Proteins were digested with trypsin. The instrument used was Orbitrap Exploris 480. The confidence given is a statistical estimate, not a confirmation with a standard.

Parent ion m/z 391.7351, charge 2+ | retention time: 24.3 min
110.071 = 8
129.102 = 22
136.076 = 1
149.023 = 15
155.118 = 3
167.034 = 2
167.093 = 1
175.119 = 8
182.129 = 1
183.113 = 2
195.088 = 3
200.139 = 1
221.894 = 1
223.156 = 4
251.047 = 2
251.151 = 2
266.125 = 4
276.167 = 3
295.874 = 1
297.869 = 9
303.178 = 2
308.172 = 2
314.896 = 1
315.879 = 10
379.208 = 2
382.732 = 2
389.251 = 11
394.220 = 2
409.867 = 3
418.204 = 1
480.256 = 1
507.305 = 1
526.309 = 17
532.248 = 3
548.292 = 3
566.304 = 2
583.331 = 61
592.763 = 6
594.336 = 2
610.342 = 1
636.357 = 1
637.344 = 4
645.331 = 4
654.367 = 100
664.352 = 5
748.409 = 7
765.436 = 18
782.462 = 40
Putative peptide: KAGHLTR
Confidence in the match: confident, 99%
PTMs: none; Formula: C33H59N13O9; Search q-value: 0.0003; Measured neutral mass: 781.456 Da; Residues whose order the peaks leave open: none
Ion assignments: 175.119 (y1), 276.167 (y2), 389.251 (y3), 526.309 (y4), 583.331 (y5), 654.367 (y6), 200.139 (b2), 394.220 (b4), 507.305 (b5), 566.304 (y5-NH3), 636.357 (y6-H2O), 637.344 (y6-NH3), 182.129 (b2-H2O), 183.113 (b2-NH3), 382.732 (precursor-H2O++), 782.462 (precursor), 167.093 (int GH-CO), 195.088 (int GH), 223.156 (int HL-CO), 251.151 (int HL), 266.125 (int AGH), 308.172 (int GHL), 379.208 (int AGHL), 110.071 (Imm-H)